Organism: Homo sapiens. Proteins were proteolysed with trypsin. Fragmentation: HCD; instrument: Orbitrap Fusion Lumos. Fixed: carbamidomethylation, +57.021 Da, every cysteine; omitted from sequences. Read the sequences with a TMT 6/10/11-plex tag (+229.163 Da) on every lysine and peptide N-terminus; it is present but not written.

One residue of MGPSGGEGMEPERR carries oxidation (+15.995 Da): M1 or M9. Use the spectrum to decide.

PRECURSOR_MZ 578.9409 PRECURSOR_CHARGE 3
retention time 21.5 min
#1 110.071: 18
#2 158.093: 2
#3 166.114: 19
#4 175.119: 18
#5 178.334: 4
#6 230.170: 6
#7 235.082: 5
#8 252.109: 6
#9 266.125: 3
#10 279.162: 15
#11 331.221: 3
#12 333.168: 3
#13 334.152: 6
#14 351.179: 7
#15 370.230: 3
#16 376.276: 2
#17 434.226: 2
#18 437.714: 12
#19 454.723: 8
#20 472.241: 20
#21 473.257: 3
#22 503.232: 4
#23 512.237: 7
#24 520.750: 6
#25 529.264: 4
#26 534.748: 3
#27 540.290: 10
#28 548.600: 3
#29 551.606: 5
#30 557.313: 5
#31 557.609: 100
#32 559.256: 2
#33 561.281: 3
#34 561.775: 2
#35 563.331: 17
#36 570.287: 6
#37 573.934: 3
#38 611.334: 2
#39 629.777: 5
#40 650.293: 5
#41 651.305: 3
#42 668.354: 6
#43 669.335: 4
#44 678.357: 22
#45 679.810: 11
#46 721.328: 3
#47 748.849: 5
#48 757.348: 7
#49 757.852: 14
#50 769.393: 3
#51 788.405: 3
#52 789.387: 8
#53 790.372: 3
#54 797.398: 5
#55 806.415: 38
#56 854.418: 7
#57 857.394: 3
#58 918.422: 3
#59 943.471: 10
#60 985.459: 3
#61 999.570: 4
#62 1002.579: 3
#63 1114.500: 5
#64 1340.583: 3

Putting the modification on M1 matches y7²⁺ at 437.714, y12²⁺ at 651.305 and y13²⁺ at 679.810; putting it on M9 does not. The modification sits at M1, so the peptide is M(+15.99)GPSGGEGMEPERR.

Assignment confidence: secure
Fragment matches: [(175.119, "y1"), (331.221, "y2"), (166.114, "y2²⁺"), (557.313, "y4"), (279.162, "y4²⁺"), (437.714, "y7²⁺"), (559.256, "y10²⁺"), (651.305, "y12²⁺"), (679.810, "y13²⁺"), (434.226, "b2"), (918.422, "b8"), (158.093, "y1-NH3"), (540.290, "y4-NH3"), (668.354, "y5-H2O"), (669.335, "y5-NH3"), (857.394, "y7-NH3"), (985.459, "y8-H2O"), (370.230, "b2-CH4SO"), (611.334, "b5-CH4SO"), (797.398, "b7-CH4SO"), (854.418, "b8-CH4SO"), (1114.500, "b10-CH4SO"), (557.609, "parent-CH4SO³⁺"), (230.170, "tag ion")]